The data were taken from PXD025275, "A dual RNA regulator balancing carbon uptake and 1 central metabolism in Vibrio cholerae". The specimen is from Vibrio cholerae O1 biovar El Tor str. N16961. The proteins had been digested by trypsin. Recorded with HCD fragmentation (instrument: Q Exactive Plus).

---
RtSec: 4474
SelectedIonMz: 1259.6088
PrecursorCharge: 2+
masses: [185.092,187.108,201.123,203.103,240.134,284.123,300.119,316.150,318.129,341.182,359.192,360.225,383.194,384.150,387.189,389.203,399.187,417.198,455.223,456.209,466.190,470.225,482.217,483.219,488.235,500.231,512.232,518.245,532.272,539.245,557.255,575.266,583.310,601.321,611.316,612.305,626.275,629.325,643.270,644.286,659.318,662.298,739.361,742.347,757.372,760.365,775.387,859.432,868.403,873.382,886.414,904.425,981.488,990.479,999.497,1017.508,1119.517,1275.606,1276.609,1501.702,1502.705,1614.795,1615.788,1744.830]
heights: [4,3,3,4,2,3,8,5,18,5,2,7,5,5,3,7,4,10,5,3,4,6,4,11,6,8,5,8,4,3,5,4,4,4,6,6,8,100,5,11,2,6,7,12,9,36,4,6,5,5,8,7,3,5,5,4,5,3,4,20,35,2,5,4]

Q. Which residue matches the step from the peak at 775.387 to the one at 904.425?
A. Taking the difference yields 129.038, in agreement with glutamate (E), residue mass 129.043.

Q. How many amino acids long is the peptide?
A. 24 residues long.

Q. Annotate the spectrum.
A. y3 360.23 | y5 532.27 | y6 629.33 | y7 760.37 | y8 859.43 | y9 990.48 | y10 1119.52 | y12 1275.61 | y14 1501.70 | y15 1614.80 | b2 203.10 | b3 318.13 | b4 417.20 | b5 518.25 | b6 575.27 | b7 662.30 | b8 775.39 | b9 904.43 | b10 1017.51 | y6-H2O 611.32 | y6-NH3 612.31 | y7-H2O 742.35 | b2-H2O 185.09 | b3-H2O 300.12 | b4-H2O 399.19 | b5-H2O 500.23 | b6-H2O 557.26 | b7-H2O 644.29 | b8-H2O 757.37 | b9-H2O 886.41 | b10-H2O 999.50 | a4 389.20 | int. VT 201.12 | int. PEG 284.12 | int. TDV 316.15 | int. TGSI 359.19 | int. PEGV 383.19 | int. PGDN 384.15 | int. GSIE 387.19 | int. PGDNV 483.22 | int. PEGVE 512.23 | y12 M+1 1276.61 | y14 M+1 1502.71

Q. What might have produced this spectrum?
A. TTDVTGSIELPEGVEMVMPGDNVK
Assignment confidence: confident

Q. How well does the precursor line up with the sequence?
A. +2.1 ppm, based on a calculated m/z of 1259.6062.

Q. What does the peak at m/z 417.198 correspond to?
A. The peak at m/z 417.198 is assigned to b4, which represents the first 4 residues (TTDV), charge 1+.

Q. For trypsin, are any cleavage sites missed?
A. There are none.